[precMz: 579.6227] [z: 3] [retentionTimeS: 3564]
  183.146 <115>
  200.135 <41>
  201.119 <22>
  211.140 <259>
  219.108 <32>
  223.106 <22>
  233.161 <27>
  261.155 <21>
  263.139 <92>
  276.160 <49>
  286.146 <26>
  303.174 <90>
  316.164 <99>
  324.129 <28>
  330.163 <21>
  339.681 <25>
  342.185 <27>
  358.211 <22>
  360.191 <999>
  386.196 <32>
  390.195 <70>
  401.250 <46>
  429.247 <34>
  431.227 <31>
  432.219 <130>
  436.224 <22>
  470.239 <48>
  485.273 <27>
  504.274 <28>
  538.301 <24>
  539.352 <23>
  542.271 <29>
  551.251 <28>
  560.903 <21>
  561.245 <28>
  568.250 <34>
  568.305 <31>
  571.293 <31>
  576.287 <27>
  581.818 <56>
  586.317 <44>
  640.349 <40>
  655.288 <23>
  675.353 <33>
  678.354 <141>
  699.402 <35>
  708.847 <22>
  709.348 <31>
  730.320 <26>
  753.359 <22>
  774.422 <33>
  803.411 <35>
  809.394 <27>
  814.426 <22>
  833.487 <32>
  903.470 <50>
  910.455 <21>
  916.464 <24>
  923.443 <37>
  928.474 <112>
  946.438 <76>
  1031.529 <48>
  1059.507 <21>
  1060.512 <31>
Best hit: KADAVTLDGGMVFEAGR 99%
Theoretical neutral mass: 1735.8563 Da | Precursor mass error: -5.8 ppm | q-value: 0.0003 | Residues the ladder does not order: K1-A2, D3-A4, V12-F13, G16-R17
Fragment annotation: {"303.174": "y3 +AGR", "432.219": "y4 +E", "678.354": "y6 +VF", "339.681": "y6^2+", "809.394": "y7 +M", "923.443": "y9 +GG", "576.287": "y11^2+ +LD", "200.135": "b2 +KA", "386.196": "b4 +DA", "485.273": "b5 +V", "586.317": "b6 +T", "699.402": "b7 +L", "814.426": "b8 +D", "436.224": "b9^2+ +G", "928.474": "b10 +G", "1059.507": "b11 +M", "753.359": "b15^2+", "286.146": "y3-NH3", "568.305": "b6-H2O", "910.455": "b10-H2O", "708.847": "b14-H2O^2+", "709.348": "b14-NH3^2+", "330.163": "int TLD"}

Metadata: Protein digestion was performed with trypsin. Instrument used: impact II.